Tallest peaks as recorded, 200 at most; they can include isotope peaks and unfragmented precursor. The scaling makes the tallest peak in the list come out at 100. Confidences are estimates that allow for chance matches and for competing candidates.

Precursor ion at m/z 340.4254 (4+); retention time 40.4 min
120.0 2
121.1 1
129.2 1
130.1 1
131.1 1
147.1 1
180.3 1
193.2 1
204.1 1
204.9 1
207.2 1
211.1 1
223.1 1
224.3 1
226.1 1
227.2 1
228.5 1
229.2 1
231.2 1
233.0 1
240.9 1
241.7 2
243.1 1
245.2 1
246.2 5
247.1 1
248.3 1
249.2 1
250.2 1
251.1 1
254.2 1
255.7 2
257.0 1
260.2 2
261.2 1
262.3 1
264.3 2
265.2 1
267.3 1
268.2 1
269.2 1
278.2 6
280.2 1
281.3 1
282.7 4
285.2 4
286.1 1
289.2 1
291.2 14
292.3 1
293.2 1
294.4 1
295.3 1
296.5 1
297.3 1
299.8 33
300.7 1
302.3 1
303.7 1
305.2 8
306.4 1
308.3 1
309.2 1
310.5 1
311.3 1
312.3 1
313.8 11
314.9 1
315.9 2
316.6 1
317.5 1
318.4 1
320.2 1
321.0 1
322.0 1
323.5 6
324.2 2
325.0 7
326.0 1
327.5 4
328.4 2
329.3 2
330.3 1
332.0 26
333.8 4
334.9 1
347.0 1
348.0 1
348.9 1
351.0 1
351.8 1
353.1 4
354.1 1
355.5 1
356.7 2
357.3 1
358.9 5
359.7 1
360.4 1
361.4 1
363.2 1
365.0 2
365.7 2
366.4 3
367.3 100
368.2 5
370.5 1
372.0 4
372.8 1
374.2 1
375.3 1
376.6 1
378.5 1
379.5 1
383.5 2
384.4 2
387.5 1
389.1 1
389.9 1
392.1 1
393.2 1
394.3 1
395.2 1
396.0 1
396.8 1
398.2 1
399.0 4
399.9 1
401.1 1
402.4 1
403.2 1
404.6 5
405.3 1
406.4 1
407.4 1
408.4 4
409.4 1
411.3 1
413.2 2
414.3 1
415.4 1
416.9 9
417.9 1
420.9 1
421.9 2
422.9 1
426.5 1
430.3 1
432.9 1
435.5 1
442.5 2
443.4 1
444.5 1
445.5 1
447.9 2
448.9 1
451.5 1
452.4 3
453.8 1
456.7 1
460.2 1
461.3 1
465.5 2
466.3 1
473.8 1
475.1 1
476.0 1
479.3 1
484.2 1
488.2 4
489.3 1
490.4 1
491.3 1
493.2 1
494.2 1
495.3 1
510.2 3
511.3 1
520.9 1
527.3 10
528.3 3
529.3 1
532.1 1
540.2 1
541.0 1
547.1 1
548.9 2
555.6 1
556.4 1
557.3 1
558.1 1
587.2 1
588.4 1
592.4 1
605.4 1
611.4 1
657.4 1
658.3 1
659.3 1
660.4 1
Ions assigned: y2 +VK = 246.2 | y6^2+ = 367.3 | y7^2+ +V = 416.9 | b2 +FH = 285.2 | b3 +Q = 413.2 | b4 +N = 527.3 | b5^2+ +V = 313.8 | b4-NH3 = 510.2 | b3 isotope = 414.3 | b4-NH3 isotope = 511.3 | b4 isotope = 528.3
Ranking:
* FHQNVSRDEVK (very high)
Elemental formula: C58H91N19O19
Precursor error: -1.0 ppm
Matched intensity: 36%
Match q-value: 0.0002
Observed mass: 1357.672 Da

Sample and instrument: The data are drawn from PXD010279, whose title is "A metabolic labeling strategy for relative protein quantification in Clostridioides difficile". Sample from Clostridioides difficile 630. The sample: strain: 630Δerm; material: cells; extract: cytosolic protein fraction; medium: brain heart infusion (BHI) complex medium; time: late exponential phase; internal standard: 15N-labelled cells grown on 15N-CDCM. The protease here was trypsin. Mass spectrometer LTQ Orbitrap Velos, fragmentation CID. MS2 resolution: low (0.5 m/z tolerance).